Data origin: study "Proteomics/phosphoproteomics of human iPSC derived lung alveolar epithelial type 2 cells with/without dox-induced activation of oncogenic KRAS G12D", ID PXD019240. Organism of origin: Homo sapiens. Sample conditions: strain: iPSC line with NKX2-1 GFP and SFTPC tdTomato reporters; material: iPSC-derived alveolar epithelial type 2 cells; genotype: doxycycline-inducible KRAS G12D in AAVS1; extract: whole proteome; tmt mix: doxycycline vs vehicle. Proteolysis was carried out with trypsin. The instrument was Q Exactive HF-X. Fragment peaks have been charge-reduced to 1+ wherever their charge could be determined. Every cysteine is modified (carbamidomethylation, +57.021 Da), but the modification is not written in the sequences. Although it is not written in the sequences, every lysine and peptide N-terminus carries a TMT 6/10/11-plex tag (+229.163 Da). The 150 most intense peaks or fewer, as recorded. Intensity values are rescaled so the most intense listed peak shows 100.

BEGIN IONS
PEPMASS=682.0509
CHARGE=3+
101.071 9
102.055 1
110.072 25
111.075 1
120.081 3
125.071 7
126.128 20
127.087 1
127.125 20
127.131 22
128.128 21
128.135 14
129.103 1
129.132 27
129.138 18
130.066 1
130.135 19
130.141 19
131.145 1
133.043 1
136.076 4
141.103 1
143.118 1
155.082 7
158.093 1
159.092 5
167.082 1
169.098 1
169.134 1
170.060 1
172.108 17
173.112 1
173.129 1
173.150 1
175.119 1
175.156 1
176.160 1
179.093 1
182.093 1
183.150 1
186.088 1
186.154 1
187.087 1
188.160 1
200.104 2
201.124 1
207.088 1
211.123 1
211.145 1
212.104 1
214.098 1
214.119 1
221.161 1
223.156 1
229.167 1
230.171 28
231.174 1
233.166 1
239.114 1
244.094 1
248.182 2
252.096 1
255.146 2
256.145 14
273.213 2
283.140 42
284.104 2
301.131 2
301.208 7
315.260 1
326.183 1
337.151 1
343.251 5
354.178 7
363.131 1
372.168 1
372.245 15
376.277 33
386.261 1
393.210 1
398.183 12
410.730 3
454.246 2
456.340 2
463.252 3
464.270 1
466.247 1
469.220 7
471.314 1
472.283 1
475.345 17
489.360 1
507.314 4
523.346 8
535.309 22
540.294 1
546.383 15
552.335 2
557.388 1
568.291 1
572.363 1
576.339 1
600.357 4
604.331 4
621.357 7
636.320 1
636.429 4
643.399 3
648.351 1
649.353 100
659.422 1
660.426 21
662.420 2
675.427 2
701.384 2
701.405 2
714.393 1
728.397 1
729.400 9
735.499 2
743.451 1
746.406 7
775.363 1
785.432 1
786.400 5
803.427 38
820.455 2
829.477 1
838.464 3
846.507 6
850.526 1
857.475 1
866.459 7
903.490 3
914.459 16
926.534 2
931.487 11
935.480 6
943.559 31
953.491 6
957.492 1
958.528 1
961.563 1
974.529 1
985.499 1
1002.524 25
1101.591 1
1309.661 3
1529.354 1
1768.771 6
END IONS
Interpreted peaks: 376.277 = y1 +K, 475.345 = y2 +V, 546.383 = y3 +A, 660.426 = y4 +N, 846.507 = y5 +W, 943.559 = y6 +P, 472.283 = y6++, 301.208 = b1 +A, 372.245 = b2 +A, 535.309 = b3 +Y, 649.353 = b4 +N, 746.406 = b5 +P, 803.427 = b6 +G, 931.487 = b7 +Q, 1002.524 = b8 +A, 1101.591 = b9 +V, 643.399 = y4-NH3, 829.477 = y5-NH3, 926.534 = y6-NH3, 728.397 = b5-H2O, 786.400 = b6-NH3, 914.459 = b7-NH3, 985.499 = b8-NH3, 273.213 = a1, 507.314 = a3, 621.357 = a4, 903.490 = a7, 974.529 = a8, 127.087 = internal-PG-CO, 155.082 = internal-PG, 158.093 = internal-GQ-CO, 172.108 = internal-QA-CO, 186.088 = internal-GQ, 200.104 = internal-QA, 212.104 = internal-NP, 283.140 = internal-PGQ, 301.131 = internal-WN, 354.178 = internal-PGQA, 372.168 = internal-WNA, 398.183 = internal-PWN, 454.246 = internal-AVPW, 469.220 = internal-PWNA, 568.291 = internal-PWNAV, 101.071 = Imm-Q, 136.076 = Imm-Y, 159.092 = Imm-W, 230.171 = cleaved tag, 126.128 = reporter ion, 127.125 = reporter ion, 127.131 = reporter ion, 128.128 = reporter ion, 128.135 = reporter ion, 129.132 = reporter ion, 129.138 = reporter ion, 130.135 = reporter ion, 130.141 = reporter ion, 131.145 = reporter ion, 173.112 = internal-QA-CO isotope, 231.174 = cleaved tag isotope
Possible identities: {"AAYNPGQAVPWNAVK": 0.99}
Modified residues: only the fixed ones | Monoisotopic mass: 2043.1307 Da | Precursor error: +0.1 ppm | Bond coverage: 14 of 14 | From protein: Cell cycle and apoptosis regulator protein 2 (CCAR2, Q8N163) | Observed mass: 2043.131 Da | Stretches of unproven order: none